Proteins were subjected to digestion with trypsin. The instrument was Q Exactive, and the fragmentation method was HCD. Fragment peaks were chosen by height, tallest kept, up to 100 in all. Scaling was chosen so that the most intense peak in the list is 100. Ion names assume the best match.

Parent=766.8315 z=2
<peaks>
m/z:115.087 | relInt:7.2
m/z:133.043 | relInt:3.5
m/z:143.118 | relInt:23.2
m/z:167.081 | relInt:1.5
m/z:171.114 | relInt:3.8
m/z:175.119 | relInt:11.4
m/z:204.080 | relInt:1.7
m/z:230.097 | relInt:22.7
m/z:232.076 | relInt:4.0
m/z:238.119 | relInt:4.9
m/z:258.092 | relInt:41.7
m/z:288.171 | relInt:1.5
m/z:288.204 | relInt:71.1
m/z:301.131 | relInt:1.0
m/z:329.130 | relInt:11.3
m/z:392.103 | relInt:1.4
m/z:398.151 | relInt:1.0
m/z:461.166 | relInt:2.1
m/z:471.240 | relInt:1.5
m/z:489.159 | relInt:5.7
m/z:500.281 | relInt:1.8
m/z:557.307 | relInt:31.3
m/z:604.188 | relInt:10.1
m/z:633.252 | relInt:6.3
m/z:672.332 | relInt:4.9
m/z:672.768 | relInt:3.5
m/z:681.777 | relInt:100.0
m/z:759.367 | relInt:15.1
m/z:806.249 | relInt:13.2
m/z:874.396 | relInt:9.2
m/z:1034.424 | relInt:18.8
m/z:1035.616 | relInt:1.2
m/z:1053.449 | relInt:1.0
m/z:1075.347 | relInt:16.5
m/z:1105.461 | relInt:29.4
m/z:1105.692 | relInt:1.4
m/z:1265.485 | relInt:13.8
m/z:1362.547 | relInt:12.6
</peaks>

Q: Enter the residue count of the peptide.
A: 14 residues in total.

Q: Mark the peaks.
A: 175.119 (y1) | 288.204 (y2) | 500.281 (y4) | 557.307 (y5) | 672.332 (y6) | 759.367 (y7) | 874.396 (y8) | 1034.424 (y9) | 1105.461 (y10) | 1265.485 (y11) | 633.252 (y11^2+) | 1362.547 (y12) | 681.777 (y12^2+) | 171.114 (b2) | 672.768 (y12-H2O^2+) | 143.118 (a2) | 204.080 (C[Carbamidomethyl]A-CO internal) | 230.097 (PC[Carbamidomethyl]-CO internal) | 232.076 (C[Carbamidomethyl]A internal) | 258.092 (PC[Carbamidomethyl] internal) | 329.130 (PC[Carbamidomethyl]A internal) | 489.159 (PC[Carbamidomethyl]AC[Carbamidomethyl] internal) | 604.188 (PC[Carbamidomethyl]AC[Carbamidomethyl]D internal) | 133.043 (imm(C(cam)))

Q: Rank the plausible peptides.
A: GIPC[Carbamidomethyl]AC[Carbamidomethyl]DSDGPDIR
Posterior probability: 99%

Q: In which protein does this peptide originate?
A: N.vectensis toxin 1 5 (v1g113166, P0CH46), residues 39 to 52; number of other genes with the same peptide: 4.

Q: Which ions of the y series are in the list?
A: y1, y2, y4, y5, y6, y7, y8, y9, y10, y11 and y12.

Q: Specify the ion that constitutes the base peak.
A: The peak at m/z 681.777 is y12^2+: the last 12 residues (PCACDSDGPDIR), charge 2+.